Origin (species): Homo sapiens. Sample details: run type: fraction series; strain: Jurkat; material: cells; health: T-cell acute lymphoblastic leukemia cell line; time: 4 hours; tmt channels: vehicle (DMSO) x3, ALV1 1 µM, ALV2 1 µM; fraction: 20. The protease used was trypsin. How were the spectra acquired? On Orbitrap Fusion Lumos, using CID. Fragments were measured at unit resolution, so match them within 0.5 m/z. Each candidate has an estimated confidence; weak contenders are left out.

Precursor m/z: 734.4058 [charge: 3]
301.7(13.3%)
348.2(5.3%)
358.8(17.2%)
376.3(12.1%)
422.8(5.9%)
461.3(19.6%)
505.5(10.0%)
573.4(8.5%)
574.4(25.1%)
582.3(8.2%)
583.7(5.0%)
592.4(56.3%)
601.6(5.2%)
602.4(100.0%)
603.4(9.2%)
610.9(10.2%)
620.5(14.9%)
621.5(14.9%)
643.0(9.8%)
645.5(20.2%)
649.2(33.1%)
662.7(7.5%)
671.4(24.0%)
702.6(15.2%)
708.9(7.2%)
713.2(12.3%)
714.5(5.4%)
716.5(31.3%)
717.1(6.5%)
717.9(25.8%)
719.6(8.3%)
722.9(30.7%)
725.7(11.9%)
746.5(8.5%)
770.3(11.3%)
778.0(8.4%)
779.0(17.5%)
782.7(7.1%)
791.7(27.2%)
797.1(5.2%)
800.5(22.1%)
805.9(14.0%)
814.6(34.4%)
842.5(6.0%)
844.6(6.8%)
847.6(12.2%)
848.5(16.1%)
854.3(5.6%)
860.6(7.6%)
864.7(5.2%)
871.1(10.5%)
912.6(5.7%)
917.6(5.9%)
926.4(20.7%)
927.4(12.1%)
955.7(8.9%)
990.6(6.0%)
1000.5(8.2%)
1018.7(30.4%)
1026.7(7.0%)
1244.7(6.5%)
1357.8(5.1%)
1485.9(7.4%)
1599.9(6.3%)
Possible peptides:
#1 ALYLIATNGTPELQNPEK(tmt): 0.99
PTMs: a TMT 6/10/11-plex tag on K18; Chemical formula: C96[13C]4H162N23[15N]O31; Precursor mass error: +0.6 ppm; Share of listed intensity explained: 60%
Annotation:
y3 2+ 301.7
b3 348.2
y4 2+ 358.8
y1 376.3
y5 2+ 422.8
b4 461.3
y2 505.5
b5 574.4
y8 2+ 592.4
y3 602.4
y3 isotope 603.4
y9 2+ 643.0
b6 645.5
y10 2+ 671.4
y4 716.5
y11-H2O 2+ 719.6
b7 746.5
y12 2+ 779.0
b15-H2O 2+ 791.7
b15 2+ 800.5
y13 2+ 814.6
b8-H2O 842.5
y5 844.6
b8 860.6
y14 2+ 871.1
b9 917.6
b10 1018.7
b12 1244.7
b13 1357.8
b14 1485.9
b15 1599.9